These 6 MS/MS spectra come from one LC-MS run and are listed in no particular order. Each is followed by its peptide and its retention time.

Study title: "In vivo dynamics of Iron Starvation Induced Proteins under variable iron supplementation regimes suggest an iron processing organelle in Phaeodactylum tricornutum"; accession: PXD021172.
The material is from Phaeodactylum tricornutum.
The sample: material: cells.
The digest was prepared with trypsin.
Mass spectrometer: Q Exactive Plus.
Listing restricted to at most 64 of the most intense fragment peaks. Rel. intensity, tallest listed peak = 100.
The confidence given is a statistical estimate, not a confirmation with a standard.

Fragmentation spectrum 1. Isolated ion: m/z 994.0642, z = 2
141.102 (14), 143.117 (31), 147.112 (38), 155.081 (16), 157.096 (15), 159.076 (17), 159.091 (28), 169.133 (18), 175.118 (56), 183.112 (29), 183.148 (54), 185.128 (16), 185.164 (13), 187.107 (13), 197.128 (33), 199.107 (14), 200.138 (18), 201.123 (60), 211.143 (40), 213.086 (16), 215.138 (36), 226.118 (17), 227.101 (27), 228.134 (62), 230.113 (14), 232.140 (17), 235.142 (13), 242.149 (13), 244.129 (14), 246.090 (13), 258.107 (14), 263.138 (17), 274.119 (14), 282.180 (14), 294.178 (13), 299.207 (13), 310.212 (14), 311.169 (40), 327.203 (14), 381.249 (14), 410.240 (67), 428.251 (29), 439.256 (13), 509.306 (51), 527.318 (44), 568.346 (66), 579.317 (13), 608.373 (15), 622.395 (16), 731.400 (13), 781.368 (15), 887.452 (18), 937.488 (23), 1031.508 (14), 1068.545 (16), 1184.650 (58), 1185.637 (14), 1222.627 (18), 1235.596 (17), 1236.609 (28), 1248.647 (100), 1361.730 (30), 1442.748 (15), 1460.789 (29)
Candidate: VGAVTVVLPSVLASDATIM[+15.9949]K 99%
Labelled peaks: y1 = 147.112, b2 = 157.096, a3 = 200.138, b3 = 228.134, a4 = 299.207, internal VLP = 310.212, b4 = 327.203, b5-H2O = 410.240, b5 = 428.251, b6-H2O = 509.306, b6 = 527.318, y5 = 579.317, b7-H2O = 608.373, y7 = 781.368, y12-CH4SO = 1184.650, y12 = 1248.647, y13 = 1361.730, y14 = 1460.789
Recorded at 67.5 min

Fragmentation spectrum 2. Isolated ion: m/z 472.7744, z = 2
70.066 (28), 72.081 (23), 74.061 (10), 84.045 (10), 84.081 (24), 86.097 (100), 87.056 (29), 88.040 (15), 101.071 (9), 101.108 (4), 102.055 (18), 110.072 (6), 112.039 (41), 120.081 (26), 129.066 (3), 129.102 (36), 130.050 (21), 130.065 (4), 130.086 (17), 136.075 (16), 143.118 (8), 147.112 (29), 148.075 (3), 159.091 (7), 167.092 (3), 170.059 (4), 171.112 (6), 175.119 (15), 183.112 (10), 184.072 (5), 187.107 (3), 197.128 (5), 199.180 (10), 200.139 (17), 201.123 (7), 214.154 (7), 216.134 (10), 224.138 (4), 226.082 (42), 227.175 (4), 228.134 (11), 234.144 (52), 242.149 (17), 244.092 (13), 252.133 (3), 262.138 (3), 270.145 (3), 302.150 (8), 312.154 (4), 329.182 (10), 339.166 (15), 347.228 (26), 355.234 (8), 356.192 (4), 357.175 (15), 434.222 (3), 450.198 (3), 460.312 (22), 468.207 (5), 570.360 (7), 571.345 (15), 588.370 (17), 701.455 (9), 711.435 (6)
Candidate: [+42.0106]-SNLQILSK 99%
Labelled peaks: imm. Q-NH3 = 84.045, imm. K-NH3 = 84.081, imm. L/I = 86.097, imm. N = 87.056, imm. Q = 101.071, imm. K = 101.108, a1 = 102.055, y1-H2O = 129.102, b1 = 130.050, y1-NH3 = 130.086, y1 = 147.112, internal LS-H2O = 183.112, internal IL-CO = 199.180, internal NL-CO = 200.139, internal LS = 201.123, internal LQ-CO = 214.154, y2-H2O = 216.134, b2-H2O = 226.082, internal IL = 227.175, internal NL = 228.134, y2 = 234.144, internal LQ = 242.149, b2 = 244.092, a3 = 329.182, b3-H2O = 339.166, y3 = 347.228, internal LQI = 355.234, internal NLQ = 356.192, b3 = 357.175, y4 = 460.312, b4-NH3 = 468.207, y5-H2O = 570.360, y5-NH3 = 571.345, y5 = 588.370, y6 = 701.455
Recorded at 50.8 min

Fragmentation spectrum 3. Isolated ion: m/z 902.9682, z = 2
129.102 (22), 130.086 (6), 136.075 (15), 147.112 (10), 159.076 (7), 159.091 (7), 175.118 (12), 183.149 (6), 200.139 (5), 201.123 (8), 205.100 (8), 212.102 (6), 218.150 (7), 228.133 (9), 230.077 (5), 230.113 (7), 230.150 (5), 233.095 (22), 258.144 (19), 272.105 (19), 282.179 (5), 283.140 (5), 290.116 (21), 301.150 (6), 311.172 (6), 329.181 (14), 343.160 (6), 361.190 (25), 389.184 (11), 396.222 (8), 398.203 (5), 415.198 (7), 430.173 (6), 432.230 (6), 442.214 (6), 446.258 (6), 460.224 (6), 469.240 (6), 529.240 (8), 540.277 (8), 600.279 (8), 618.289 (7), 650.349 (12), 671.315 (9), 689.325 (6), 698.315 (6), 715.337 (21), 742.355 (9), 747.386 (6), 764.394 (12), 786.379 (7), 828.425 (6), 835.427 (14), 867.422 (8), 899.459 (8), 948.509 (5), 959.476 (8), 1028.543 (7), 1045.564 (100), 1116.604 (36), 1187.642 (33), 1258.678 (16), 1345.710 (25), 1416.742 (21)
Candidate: MTGVASAAAPLANGFDIAK 99%
Labelled peaks: y1-H2O = 129.102, y1-NH3 = 130.086, y1 = 147.112, internal TG = 159.076, y2-H2O = 200.139, y2-NH3 = 201.123, a2 = 205.100, internal ASA-H2O = 212.102, y2 = 218.150, internal GVA = 228.133, internal ASA = 230.113, b2 = 233.095, internal TGV = 258.144, b3-H2O = 272.105, internal APL = 282.179, b3 = 290.116, internal ASAA = 301.150, internal AAAP = 311.172, internal TGVA = 329.181, a4 = 361.190, b4 = 389.184, internal PLAN = 396.222, b5-H2O = 442.214, y4 = 446.258, b5 = 460.224, b6-H2O = 529.240, b7-H2O = 600.279, b7 = 618.289, y6 = 650.349, b8-H2O = 671.315, b8 = 689.325, b9-H2O = 742.355, y7 = 764.394, y8 = 835.427, y9 = 948.509, y10-NH3 = 1028.543, y10 = 1045.564, y11 = 1116.604, y12 = 1187.642, y13 = 1258.678, y14 = 1345.710, y15 = 1416.742
Recorded at 58.5 min

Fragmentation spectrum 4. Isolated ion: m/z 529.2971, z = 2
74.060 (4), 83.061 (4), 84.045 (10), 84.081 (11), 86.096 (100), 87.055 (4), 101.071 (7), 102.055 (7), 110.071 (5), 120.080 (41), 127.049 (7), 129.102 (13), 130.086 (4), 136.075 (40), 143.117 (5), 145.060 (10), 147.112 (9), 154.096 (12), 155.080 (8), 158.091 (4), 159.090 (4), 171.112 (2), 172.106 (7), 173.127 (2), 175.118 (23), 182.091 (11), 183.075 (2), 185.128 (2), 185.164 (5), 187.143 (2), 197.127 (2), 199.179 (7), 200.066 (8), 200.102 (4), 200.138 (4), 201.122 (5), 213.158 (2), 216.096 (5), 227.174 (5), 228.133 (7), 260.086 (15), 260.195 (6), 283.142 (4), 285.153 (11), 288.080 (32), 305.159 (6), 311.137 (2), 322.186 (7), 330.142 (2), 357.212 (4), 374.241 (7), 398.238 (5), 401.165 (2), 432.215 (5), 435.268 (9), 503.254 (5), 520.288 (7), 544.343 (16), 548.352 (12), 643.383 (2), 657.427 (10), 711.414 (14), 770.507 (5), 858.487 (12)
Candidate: QAFYLIFR 99%
Labelled peaks: imm. Q-NH3 = 84.045, imm. L/I = 86.096, a1 = 101.071, imm. F = 120.080, imm. Y = 136.075, y1-NH3 = 158.091, a2 = 172.106, y1 = 175.118, b2-H2O = 182.091, b2-NH3 = 183.075, internal LI-CO = 199.179, b2 = 200.102, internal LI = 227.174, internal FY-CO = 283.142, y2-NH3 = 305.159, internal FY = 311.137, y2 = 322.186, b3-NH3 = 330.142, internal LIF = 374.241, y3 = 435.268, prec-H2O++ = 520.288, y4 = 548.352, y5 = 711.414, y6 = 858.487
Recorded at 63.1 min

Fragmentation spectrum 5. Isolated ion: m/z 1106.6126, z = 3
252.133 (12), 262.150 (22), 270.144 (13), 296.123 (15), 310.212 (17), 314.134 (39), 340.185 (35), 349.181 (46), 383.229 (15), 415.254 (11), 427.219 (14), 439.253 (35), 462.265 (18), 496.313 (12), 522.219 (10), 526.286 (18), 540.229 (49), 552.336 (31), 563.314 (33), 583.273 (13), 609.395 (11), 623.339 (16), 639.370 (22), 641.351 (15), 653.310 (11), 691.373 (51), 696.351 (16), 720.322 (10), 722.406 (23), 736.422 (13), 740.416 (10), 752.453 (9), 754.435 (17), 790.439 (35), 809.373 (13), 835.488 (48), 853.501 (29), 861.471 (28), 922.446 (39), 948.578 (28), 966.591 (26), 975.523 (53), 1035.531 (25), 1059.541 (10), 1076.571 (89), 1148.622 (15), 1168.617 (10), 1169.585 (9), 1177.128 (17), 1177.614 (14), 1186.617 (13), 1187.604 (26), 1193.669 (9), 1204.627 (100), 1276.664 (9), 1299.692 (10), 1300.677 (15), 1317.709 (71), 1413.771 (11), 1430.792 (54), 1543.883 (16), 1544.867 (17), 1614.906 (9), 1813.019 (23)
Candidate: LTLSPEIVIPEPTDPTAILLQTNAVQTLSSR 99%
Labelled peaks: internal PTA-H2O = 252.133, y2 = 262.150, internal PTA = 270.144, internal SPE-H2O = 296.123, b3-H2O = 310.212, internal SPE = 314.134, internal PEI = 340.185, y3 = 349.181, internal PTAI = 383.229, b4 = 415.254, internal LSPE = 427.219, internal PEIV = 439.253, y4 = 462.265, internal PTAIL = 496.313, internal PEPTD = 540.229, internal PEIVI = 552.336, y5 = 563.314, internal PTDPTA = 583.273, internal PTAILL = 609.395, b6-H2O = 623.339, b6 = 641.351, y6 = 691.373, b7-H2O = 736.422, b7 = 754.435, y7 = 790.439, b8-H2O = 835.488, b8 = 853.501, y8 = 861.471, b9-H2O = 948.578, b9 = 966.591, y9 = 975.523, y10-NH3 = 1059.541, y10 = 1076.571, y11-H2O = 1186.617, y11-NH3 = 1187.604, y11 = 1204.627, y12-H2O = 1299.692, y12-NH3 = 1300.677, y12 = 1317.709, y13-NH3 = 1413.771, y13 = 1430.792, y14 = 1543.883, y15 = 1614.906, y17 = 1813.019
Recorded at 89.4 min

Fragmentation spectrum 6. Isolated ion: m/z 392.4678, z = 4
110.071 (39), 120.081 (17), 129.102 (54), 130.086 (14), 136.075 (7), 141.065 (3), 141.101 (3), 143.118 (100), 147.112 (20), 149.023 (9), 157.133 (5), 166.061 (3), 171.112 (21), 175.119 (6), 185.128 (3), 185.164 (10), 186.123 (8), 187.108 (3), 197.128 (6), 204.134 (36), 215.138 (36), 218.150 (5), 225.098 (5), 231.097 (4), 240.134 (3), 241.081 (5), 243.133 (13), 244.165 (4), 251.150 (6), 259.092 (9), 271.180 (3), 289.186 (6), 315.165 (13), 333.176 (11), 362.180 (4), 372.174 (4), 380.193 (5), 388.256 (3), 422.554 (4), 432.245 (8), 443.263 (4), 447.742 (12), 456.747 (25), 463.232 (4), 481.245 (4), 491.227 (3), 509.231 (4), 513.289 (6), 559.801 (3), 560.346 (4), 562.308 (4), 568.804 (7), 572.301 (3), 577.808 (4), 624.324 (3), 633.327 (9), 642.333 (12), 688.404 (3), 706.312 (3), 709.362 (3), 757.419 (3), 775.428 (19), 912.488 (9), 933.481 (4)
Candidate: AVLEEIHSQKVEGK 99%
Labelled peaks: imm. H = 110.071, y1-H2O = 129.102, y1-NH3 = 130.086, a2 = 143.118, y1 = 147.112, b2 = 171.112, y2-H2O = 186.123, y2-NH3 = 187.108, y2 = 204.134, internal LE-CO = 215.138, internal HS = 225.098, internal EE-CO = 231.097, internal EE-H2O = 241.081, internal LE = 243.133, internal IH = 251.150, internal EE = 259.092, y3-H2O = 315.165, y3 = 333.176, internal EIH-H2O = 362.180, internal LEE = 372.174, internal EIH = 380.193, y4 = 432.245, internal SQKV = 443.263, y8-H2O++ = 447.742, y8++ = 456.747, internal EEIH = 509.231, y9++ = 513.289, y10-H2O++ = 568.804, y10++ = 577.808, y11-H2O++ = 633.327, y11++ = 642.333, y7-H2O = 757.419, y7 = 775.428, y8 = 912.488
Recorded at 19.3 min